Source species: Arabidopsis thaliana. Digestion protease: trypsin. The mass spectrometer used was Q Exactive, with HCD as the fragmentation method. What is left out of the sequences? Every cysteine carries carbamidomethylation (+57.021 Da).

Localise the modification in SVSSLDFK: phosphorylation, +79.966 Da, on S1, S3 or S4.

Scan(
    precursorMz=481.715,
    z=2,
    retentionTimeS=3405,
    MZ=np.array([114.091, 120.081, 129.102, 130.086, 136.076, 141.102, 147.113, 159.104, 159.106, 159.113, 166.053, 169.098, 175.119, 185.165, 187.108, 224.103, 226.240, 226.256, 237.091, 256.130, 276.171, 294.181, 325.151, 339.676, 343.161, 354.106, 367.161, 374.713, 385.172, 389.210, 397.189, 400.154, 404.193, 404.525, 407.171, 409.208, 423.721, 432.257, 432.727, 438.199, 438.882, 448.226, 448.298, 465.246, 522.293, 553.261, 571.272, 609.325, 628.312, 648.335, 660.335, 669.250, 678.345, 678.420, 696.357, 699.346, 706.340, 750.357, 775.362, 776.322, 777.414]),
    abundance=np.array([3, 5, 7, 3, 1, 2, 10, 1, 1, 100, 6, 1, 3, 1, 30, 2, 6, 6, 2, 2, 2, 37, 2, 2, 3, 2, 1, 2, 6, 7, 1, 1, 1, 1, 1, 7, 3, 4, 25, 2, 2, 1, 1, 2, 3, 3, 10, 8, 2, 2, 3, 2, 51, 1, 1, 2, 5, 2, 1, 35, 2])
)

The modification is assigned to S3: SVS(ph)SLDFK. Agreement with b3 at 354.106 and y5 at 609.325 is found for S3 but not for S4. Checked against b2 at 187.108, y7++ at 438.199 and y6 at 776.322: S3 fits, no fit for S1.

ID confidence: 0.99
Interpreted peaks: F immonium at 120.081, y1-H2O at 129.102, y1-NH3 at 130.086, y1 at 147.113, a2 at 159.113, b2-H2O at 169.098, b2 at 187.108, b3-H3PO4 at 256.130, y2-H2O at 276.171, y2 at 294.181, y6-H3PO4++ at 339.676, b4-H3PO4 at 343.161, b3 at 354.106, y7-H3PO4++ at 389.210, y3 at 409.208, precursor-H3PO4++ at 432.727, y7++ at 438.199, y4 at 522.293, b6-H3PO4 at 571.272, y5 at 609.325, b6 at 669.250, y6-H3PO4 at 678.345, y6 at 776.322, y7-H3PO4 at 777.414